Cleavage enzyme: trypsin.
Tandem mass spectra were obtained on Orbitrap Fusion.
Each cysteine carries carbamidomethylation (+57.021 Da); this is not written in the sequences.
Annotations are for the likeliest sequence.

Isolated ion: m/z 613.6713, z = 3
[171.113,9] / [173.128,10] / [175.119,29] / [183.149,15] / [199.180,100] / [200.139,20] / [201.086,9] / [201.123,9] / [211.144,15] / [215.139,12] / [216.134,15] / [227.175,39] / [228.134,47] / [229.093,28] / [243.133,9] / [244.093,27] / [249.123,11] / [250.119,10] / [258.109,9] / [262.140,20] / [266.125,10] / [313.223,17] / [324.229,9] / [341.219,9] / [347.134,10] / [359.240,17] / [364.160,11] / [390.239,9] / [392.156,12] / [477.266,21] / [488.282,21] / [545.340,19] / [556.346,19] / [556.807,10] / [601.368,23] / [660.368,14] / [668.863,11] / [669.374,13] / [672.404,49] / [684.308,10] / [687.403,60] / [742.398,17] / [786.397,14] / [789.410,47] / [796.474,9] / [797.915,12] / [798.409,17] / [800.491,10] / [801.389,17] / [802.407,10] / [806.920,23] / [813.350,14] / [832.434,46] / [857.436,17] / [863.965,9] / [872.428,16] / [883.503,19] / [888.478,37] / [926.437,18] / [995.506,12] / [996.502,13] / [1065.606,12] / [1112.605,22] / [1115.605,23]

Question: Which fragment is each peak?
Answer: 199.18 a2+, 687.40 y6+, 227.18 b2+, 806.92 y14++, 477.27 y4+, 262.14 y2+, 742.40 y13++, 798.41 y14-NH3++, 1065.61 y9+, 797.92 y14-H2O++, 668.86 y12++, 800.49 y7+, 324.23 int IPI, 390.24 y3+

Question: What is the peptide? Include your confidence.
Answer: {"LLEFAEAHQIPISKDK": "99%"}
Likely also present: GGNYCALEALR/2 at m/z 612.30, with 175.12 y1+, 229.09 b3+, 359.24 y3+, 392.16 b4+, 488.28 y4+, 601.37 y5+, 672.40 y6+, 832.43 y7+